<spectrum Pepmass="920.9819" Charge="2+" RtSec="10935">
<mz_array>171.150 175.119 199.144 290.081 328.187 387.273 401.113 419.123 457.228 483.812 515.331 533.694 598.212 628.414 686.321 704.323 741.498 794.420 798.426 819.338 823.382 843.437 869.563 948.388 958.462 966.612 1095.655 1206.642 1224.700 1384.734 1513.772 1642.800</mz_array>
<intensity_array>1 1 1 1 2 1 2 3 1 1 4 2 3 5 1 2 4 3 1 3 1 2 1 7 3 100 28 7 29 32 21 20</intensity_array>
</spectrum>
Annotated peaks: 175.119 (y1) | 387.273 (y3) | 515.331 (y4) | 628.414 (y5) | 741.498 (y6) | 869.563 (y7) | 966.612 (y8) | 483.812 (y8 2+) | 1095.655 (y9) | 1224.700 (y10) | 1384.734 (y11) | 1513.772 (y12) | 1642.800 (y13) | 199.144 (b2) | 328.187 (b3) | 457.228 (b4) | 171.150 (a2) | 290.081 (internal-EC(cam)) | 401.113 (internal-EEC(cam)-H2O) | 419.123 (internal-EEC(cam))
Proposed peptide: VVEEC(cam)EEPQLLQLVR (0.99)
Elemental formula: C79H133N21O27S
Error: +5.0 ppm
Share of listed intensity explained: 88%
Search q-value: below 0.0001
Order not shown by the fragments: L13-V14

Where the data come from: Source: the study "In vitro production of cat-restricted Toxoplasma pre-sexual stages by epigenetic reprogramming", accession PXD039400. The study's record names Homo sapiens and Toxoplasma gondii RH. The sample: strain: RH AP2XII-1 mAID / AP2XI-2 mAID; material: infected human foreskin fibroblast cells; genotype: AP2XII-1 and AP2XI-2 conditional double knockdown (auxin-inducible degron); treatment: indole-3-acetic acid (AP2 depletion); time: 48 h; medium: DMEM with 10% fetal bovine serum. The peptides come from proteins digested with trypsin. The experiment used Q Exactive HF as its mass spectrometer.